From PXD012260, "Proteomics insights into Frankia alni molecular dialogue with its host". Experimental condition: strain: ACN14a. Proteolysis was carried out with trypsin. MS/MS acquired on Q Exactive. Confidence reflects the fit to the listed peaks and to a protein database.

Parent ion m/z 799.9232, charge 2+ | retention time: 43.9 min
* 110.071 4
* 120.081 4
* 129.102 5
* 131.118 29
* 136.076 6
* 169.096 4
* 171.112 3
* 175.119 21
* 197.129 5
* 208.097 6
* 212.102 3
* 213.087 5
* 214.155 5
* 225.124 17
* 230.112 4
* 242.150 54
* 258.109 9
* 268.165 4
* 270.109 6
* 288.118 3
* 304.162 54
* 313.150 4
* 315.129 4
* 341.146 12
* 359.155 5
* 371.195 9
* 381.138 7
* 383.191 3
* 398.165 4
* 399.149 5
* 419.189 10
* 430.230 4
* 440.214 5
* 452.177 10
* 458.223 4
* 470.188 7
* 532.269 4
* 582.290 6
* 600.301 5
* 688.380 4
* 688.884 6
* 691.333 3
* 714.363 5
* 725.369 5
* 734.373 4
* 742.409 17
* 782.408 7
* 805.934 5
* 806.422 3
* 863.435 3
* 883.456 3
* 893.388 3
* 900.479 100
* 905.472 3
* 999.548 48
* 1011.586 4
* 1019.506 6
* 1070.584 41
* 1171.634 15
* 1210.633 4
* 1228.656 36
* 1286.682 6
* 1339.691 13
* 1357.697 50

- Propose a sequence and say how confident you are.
  LQEGTAVTGPLLDER (prob. 99%)

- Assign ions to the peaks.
  171.11: internal-AV | 175.12: y1 | 212.10: internal-GTA-H2O | 214.16: a2 | 225.12: b2-NH3 | 230.11: internal-GTA | 242.15: b2 | 258.11: internal-QE | 268.17: internal-GPL | 270.11: internal-EGT-H2O | 288.12: internal-EGT | 304.16: y2 | 315.13: internal-QEG | 359.16: internal-EGTA | 371.20: b3 | 419.19: y3 | 532.27: y4 | 582.29: b6-H2O | 600.30: b6 | 734.37: y14-H2O++ | 742.41: y6 | 782.41: b8-H2O | 883.46: y8-NH3 | 900.48: y8 | 999.55: y9 | 1070.58: y10 | 1171.63: y11 | 1210.63: y12-H2O | 1228.66: y12 | 1339.69: y13-H2O | 1357.70: y13

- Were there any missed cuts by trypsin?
  Missed sites: 0.

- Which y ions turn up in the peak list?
  y1, y2, y3, y4, y6, y8, y9, y10, y11, y12 and y13.

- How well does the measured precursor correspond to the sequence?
  Theoretical m/z 799.9229; mass error +0.4 ppm.

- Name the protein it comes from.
  Electron transfer oxidoreductase (FRAAL1031, Q0RRW9), residues 135 to 149.